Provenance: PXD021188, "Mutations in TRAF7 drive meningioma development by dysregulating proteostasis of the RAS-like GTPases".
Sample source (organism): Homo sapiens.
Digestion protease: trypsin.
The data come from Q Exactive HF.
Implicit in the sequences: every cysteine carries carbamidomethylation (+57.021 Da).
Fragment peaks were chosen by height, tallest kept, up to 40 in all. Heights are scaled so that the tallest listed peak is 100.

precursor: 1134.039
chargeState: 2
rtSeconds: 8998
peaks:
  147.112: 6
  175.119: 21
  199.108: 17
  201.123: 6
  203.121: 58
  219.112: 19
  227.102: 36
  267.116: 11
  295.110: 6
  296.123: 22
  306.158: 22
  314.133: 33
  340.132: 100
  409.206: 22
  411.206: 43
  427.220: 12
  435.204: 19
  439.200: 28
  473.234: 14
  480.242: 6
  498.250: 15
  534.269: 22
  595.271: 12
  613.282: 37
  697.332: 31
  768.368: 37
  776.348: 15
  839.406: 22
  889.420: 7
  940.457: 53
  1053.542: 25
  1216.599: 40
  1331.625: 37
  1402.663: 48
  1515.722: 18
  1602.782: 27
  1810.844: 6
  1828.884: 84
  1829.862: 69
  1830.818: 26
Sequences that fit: {"[Gln->pyro-Glu]-QPMVPESLADYITAAYVEMR": "99%"}
Chemical formula: C101H155N23O32S2
Calculated mass: 2266.0650 Da
Matched intensity: 73%
Backbone bonds with an ion: 15 of 19
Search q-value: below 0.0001
Protein match: DNA replication licensing factor MCM7 (MCM7, P33993)
Measured neutral mass: 2266.063 Da
Residues the ladder does not order: Q1-M3, P5-E6, S7-L8
Explained peaks: y1 175.119 | int PE-CO 199.108 | int SL 201.123 | int PE 227.102 | int PES-H2O 296.123 | y2 306.158 | int PES 314.133 | b3 340.132 | a4 411.206 | int PESL 427.220 | y3 435.204 | b4 439.200 | y4 534.269 | int PESLAD 613.282 | y5 697.332 | y6 768.368 | y7 839.406 | y8 940.457 | y9 1053.542 | y10 1216.599 | y11 1331.625 | y12 1402.663 | y14 1602.782 | y16 1828.884